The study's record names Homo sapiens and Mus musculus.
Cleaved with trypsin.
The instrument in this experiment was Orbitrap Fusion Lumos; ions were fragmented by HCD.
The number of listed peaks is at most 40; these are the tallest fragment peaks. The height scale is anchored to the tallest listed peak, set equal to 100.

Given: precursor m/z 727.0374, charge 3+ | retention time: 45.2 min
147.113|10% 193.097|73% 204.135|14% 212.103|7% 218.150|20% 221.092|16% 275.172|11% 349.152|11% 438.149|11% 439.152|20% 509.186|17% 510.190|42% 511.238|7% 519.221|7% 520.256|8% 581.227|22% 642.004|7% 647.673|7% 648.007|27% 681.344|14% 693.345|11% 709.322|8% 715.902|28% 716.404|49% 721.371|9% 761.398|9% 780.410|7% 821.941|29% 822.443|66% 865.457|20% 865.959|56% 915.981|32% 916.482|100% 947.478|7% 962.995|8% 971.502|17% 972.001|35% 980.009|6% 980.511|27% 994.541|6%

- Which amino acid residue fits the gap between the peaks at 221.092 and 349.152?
  The gap is 128.060, which matches glutamine (Q), residue mass 128.059.

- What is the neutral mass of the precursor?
  2178.090 Da; that is (m/z − 1.00728) times 3.

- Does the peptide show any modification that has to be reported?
  No, there is none to report.

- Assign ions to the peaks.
    193.097 a2
  972.001 y17-NH3^2+ 13C
  915.981 y16^2+
  821.941 y14^2+
  715.902 y12^2+
  865.457 y15^2+
  971.502 y17-NH3^2+
  221.092 b2
  204.135 y2
  275.172 y3
  349.152 b3
  147.113 y1
  761.398 y7
  520.256 y5
  519.221 b5-H2O
  947.478 y8
  980.009 y17^2+

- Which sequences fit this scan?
  GYQTSPDLRLTWLQNMAGK
Confidence in the match: firm, 99%